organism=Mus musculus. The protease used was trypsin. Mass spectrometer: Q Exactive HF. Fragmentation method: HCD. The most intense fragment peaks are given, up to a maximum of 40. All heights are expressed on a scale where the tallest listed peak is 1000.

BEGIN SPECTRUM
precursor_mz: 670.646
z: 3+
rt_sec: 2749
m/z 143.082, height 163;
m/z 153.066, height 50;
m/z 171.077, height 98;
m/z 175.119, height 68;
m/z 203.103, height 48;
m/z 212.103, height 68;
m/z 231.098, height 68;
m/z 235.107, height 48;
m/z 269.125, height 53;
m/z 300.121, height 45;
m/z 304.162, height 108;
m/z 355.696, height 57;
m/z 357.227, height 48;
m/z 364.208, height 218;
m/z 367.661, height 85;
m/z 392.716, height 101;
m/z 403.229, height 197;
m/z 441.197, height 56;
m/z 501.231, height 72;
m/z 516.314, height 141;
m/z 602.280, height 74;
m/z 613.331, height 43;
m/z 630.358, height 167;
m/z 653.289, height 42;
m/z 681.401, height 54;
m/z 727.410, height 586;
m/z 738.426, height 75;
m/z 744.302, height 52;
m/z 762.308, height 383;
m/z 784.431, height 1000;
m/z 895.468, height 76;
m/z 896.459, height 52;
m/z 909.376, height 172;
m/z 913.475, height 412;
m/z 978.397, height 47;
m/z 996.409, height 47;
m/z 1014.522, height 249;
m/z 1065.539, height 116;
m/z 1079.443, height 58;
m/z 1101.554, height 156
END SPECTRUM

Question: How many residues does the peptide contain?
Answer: 18 residues.

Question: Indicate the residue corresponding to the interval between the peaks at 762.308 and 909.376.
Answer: A difference of 147.068 is observed; it matches phenylalanine (F), residue mass 147.068.

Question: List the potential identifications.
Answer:
1. AADKDTC(cam)FSTEGPNLVT(fo)R, probability 0.90

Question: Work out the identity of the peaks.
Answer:
143.082  b2
175.119  y1
203.103  TE-CO internal
212.103  PN internal
231.098  TE internal
235.107  FS internal
269.125  GPN internal
304.162  y2
355.696  y6-NH3^2
364.208  y6^2
392.716  y7^2
403.229  y3
501.231  b5
516.314  y4
602.280  b6
613.331  y5-NH3
630.358  y5
727.410  y6
744.302  b7-H2O
762.308  b7
784.431  y7
895.468  y8-H2O
909.376  b8
913.475  y8
978.397  b9-H2O
996.409  b9
1014.522  y9
1079.443  b10-H2O
1101.554  y10